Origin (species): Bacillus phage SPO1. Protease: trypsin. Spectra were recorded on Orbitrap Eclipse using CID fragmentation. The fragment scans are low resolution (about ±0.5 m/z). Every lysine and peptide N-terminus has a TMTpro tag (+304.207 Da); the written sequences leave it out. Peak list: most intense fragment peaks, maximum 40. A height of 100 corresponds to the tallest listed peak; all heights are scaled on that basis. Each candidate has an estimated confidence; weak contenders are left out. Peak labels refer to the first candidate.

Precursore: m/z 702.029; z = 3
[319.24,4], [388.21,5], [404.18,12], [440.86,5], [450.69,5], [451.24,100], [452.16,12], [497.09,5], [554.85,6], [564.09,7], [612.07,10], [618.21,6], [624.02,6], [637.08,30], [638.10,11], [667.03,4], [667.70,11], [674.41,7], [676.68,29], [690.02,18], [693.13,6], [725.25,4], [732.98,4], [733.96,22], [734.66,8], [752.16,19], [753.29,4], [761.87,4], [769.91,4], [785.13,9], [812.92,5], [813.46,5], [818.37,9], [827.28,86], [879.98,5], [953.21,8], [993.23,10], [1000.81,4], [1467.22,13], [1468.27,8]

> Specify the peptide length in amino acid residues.
Length: 12 residues.

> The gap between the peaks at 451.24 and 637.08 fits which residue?
They sit 185.84 apart, and that matches tryptophan (W) (residue mass 186.08).

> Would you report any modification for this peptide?
Yes. Present: oxidation on M5.

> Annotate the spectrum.
mz,ion
451.24,y1
637.08,y2
319.24,y2²⁺
752.16,y3
404.18,b1
618.21,b3
732.98,b4
993.23,b6
497.09,b6²⁺
554.85,b7²⁺
612.07,b8²⁺
676.68,b9²⁺
1467.22,b10
827.28,b11²⁺
667.70,b9-H2O²⁺
725.25,b10-H2O²⁺
818.37,b11-H2O²⁺
734.66,b10²⁺ or y9-H2O²⁺
452.16,y1 M+1
638.10,y2 M+1
753.29,y3 M+1
1468.27,b10 M+1

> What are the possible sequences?
VTLDM(ox)LDDEDWK
Probability: 99%

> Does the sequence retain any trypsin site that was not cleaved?
Missed cleavages: none.

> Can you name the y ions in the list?
y1, y2 and y3.